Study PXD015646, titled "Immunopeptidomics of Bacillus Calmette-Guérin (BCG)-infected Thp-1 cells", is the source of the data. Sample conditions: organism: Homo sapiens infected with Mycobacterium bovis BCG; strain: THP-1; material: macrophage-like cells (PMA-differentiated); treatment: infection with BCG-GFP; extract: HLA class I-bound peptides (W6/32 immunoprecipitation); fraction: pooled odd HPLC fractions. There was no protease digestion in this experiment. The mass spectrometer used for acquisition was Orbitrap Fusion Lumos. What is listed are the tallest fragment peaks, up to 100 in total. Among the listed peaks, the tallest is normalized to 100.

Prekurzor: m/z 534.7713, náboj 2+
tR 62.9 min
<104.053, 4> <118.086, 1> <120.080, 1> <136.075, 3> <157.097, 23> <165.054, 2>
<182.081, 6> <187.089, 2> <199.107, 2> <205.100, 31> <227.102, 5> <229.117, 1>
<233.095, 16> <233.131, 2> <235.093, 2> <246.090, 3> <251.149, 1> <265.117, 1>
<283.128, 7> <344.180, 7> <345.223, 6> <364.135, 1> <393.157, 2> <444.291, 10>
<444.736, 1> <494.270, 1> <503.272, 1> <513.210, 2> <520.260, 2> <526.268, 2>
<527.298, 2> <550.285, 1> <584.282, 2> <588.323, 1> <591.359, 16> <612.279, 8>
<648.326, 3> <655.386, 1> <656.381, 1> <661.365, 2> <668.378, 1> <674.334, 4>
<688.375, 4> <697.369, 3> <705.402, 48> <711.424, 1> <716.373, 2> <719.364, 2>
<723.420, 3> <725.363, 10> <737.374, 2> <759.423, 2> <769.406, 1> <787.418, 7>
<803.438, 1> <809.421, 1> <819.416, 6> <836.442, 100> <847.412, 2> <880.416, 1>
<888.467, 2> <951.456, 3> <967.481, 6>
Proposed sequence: TMMNFVRAV
ID confidence: confident, 99%
PTMs: none; Calculated mass: 1067.5256 Da; Explained intensity: 65%; Bonds covered: 8 of 8; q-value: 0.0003; Source protein: Integrin alpha-X (ITGAX, P20702); Protein positions: 169-177
Assignments:
* 118.086 = y1 +V
* 345.223 = y3 +RA
* 444.291 = y4 +V
* 591.359 = y5 +F
* 705.402 = y6 +N
* 836.442 = y7 +M
* 967.481 = y8 +M
* 233.095 = b2 +TM
* 364.135 = b3 +M
* 880.416 = b7
* 951.456 = b8 +A
* 688.375 = y6-NH3
* 819.416 = y7-NH3
* 205.100 = a2
* 246.090 = internal-MN
* 393.157 = internal-MNF
* 104.053 = immonium M
* 120.080 = immonium F